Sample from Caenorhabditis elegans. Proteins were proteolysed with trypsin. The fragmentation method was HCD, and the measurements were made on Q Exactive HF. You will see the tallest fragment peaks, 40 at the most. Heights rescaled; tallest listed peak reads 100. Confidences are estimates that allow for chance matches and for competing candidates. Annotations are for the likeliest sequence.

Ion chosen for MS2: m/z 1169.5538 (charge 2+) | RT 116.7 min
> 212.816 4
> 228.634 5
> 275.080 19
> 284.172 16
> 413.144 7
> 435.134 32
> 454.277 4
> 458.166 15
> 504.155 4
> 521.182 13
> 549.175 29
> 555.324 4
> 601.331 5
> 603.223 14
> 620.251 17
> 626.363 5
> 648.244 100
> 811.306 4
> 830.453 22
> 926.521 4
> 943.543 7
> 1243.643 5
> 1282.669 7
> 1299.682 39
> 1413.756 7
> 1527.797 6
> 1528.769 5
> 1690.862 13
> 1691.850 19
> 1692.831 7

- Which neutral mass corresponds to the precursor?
  Evaluating 2 × (m/z − 1.00728) gives 2337.093 Da.

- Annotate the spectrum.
  y2 (284.17), y4 (454.28), y5 (555.32), y6 (626.36), y8 (830.45), y9 (943.54), y13 (1299.68), y15 (1527.80), y16 (1690.86), b3 (435.13), b4 (549.18), b5 (648.24), b6 (811.31), y9-NH3 (926.52), y13-NH3 (1282.67), a4 (521.18), a5 (620.25), internal C[Carbamidomethyl]N (275.08)

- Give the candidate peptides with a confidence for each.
  [Gln->pyro-Glu]-QYC[Carbamidomethyl]NVYDIGNGQIGFATAVHK
Probability: 0.99

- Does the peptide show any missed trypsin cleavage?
  No, none.